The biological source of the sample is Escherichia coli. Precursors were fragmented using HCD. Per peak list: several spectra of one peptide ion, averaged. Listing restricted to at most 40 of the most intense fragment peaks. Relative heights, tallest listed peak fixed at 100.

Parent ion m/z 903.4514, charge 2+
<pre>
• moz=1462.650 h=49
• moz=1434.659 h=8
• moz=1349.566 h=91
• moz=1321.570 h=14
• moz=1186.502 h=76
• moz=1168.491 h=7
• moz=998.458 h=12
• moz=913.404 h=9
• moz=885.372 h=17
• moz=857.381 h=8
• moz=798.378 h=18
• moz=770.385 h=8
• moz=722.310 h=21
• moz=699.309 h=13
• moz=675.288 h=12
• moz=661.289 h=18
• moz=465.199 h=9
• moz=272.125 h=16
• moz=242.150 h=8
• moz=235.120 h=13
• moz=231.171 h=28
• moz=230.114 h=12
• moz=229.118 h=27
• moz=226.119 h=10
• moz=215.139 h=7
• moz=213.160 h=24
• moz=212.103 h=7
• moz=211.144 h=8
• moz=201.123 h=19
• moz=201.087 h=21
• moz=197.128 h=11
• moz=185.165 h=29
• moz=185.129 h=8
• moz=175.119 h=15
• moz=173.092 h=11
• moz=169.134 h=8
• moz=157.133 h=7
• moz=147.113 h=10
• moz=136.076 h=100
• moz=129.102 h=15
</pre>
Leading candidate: AEYTPHVDTGDYIIVL
Confidence: almost certain
Modifications: none
Molecular formula: C83H124N18O27
Calculated monoisotopic mass: 1804.8883 Da
Intensity explained: 64%
Fragment matches:
* 136.076 = imm(Y)
* 173.092 = a2
* 201.087 = b2
* 213.160 = y2-H2O
* 231.171 = y2
* 235.120 = internal-PH
* 465.199 = b4
* 675.288 = b12 2+
* 699.309 = b6
* 770.385 = a7
* 798.378 = b7
* 913.404 = b8
* 1168.491 = b11-H2O
* 1186.502 = b11
* 1321.570 = a12
* 1349.566 = b12
* 1434.659 = a13
* 1462.650 = b13